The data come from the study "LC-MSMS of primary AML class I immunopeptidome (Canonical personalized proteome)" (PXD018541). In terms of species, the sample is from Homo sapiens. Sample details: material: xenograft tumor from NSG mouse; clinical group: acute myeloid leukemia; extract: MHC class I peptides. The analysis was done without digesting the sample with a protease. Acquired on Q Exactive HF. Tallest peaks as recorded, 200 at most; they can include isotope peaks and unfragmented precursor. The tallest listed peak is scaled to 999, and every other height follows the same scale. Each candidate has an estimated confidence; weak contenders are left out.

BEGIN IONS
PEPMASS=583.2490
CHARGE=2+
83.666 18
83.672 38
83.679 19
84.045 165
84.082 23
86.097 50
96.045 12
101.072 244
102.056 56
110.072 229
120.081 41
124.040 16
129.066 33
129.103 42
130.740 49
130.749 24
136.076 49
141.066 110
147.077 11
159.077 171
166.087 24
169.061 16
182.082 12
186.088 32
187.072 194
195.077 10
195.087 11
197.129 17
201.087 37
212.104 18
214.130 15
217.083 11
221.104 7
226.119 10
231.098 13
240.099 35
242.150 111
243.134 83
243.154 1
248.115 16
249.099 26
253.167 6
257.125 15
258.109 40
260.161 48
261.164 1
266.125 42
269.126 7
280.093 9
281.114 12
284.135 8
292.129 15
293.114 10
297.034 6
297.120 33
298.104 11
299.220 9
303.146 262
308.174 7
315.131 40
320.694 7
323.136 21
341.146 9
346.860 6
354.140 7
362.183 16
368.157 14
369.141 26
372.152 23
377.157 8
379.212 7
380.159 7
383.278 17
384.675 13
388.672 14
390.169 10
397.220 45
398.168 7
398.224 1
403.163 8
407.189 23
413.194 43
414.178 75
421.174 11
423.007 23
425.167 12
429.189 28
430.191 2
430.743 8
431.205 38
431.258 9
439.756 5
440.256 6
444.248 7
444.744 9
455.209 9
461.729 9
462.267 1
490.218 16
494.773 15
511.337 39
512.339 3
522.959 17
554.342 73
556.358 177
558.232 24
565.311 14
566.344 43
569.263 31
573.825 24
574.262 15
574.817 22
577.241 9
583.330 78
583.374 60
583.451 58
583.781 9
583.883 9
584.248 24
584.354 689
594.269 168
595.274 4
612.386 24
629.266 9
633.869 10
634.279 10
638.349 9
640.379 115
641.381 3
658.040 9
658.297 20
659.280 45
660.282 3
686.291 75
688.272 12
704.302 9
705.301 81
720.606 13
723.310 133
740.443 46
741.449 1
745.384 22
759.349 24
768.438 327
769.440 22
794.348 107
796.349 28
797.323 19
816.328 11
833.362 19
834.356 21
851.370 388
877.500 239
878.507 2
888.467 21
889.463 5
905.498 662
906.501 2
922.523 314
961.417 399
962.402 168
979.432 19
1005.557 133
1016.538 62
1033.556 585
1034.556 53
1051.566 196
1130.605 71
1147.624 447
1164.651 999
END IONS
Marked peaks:
m/z 84.045: immonium E-18
m/z 101.072: immonium Q
m/z 102.056: immonium E
m/z 110.072: immonium H
m/z 120.081: immonium F
m/z 136.076: immonium Y
m/z 159.077: a2
m/z 166.087: y1
m/z 169.061: b2-18
m/z 187.072: b2
m/z 240.099: internal-GAE-18
m/z 257.125: internal-QGA
m/z 258.109: internal-GAE
m/z 297.120: b3-18
m/z 298.104: b3-17
m/z 303.146: y2
m/z 315.131: b3
m/z 354.140: b4-18
m/z 372.152: b4
m/z 388.672: y6-18^2
m/z 403.163: internal-EYQ-18
m/z 413.194: y3-18
m/z 414.178: y3-17
m/z 421.174: internal-EYQ
m/z 429.189: internal-YQH
m/z 430.191: internal-YQH iso1
m/z 431.205: y3
m/z 490.218: y8^2
m/z 558.232: internal-EYQH
m/z 577.241: y4-17
m/z 594.269: y4
m/z 595.274: y4 iso1
m/z 705.301: y5-18
m/z 723.310: y5
m/z 794.348: y6
m/z 833.362: y7-18
m/z 851.370: y7
m/z 961.417: y8-18
m/z 962.402: y8-17
m/z 979.432: y8
Ranking:
1. GEQGAEYQHF	very high
Molecular formula: C51H68N14O18; Matched intensity: 31%; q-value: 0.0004; Organism: Homo sapiens; Order not fixed by the main ion series: G1-E2